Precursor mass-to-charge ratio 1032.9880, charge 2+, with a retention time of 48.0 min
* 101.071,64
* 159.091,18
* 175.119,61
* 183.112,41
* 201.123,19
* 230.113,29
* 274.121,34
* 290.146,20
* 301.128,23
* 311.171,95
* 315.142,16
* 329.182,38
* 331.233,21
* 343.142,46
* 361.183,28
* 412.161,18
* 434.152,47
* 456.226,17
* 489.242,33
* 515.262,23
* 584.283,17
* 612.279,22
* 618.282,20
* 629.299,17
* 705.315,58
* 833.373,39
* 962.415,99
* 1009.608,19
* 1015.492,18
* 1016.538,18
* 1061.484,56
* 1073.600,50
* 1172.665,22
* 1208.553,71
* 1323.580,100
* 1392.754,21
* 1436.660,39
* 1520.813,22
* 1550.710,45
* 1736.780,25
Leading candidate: VTQWNLDFVEQSEQADR
Estimated confidence: 99%
PTMs: none | Molecular formula: C89H133N25O32 | Theoretical neutral mass: 2063.9548 Da | Precursor mass error: +3.2 ppm | Bonds covered: 15 of 16 | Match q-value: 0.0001 | Precursor neutral mass: 2063.961 Da | Order not fixed by the main ion series: V1-T2
Annotated peaks: y11 = 1323.580, y8 = 962.415, b3-H2O = 311.171, y10 = 1208.553, immonium Q = 101.071, y1 = 175.119, y6 = 705.315, y9 = 1061.484, y13 = 1550.710, b2-H2O = 183.112, y7 = 833.373, y12 = 1436.660, b3 = 329.182, y4 = 489.242, internal TQ = 230.113, y3 = 361.183, y14 = 1736.780, b4 = 515.262, internal WN = 301.128, b5-NH3 = 612.279, y2 = 290.146, y5 = 618.282, b2 = 201.123, immonium W = 159.091, b5 = 629.299, internal QW = 315.142

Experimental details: Sampled organism(s): Arabidopsis thaliana. The study looks for proteins that interact with QQS in Arabidopsis anthers at flower stages 12-15. Anthers from plants overexpressing tagged QQS (35S:QQS-Flag or 35S:QQS-GFP) and from wild type were immunoprecipitated with anti-FLAG or anti-GFP and analysed by MS. Wild type serves as the background control for each tag. The sample: material: anthers; time: flower stage 12-15; genotype: QQS overexpression (35S:QQS-Flag); extract: anti-FLAG immunoprecipitation. Enzymatic digestion was performed using trypsin. The fragmentation method was HCD, and the measurements were made on LTQ.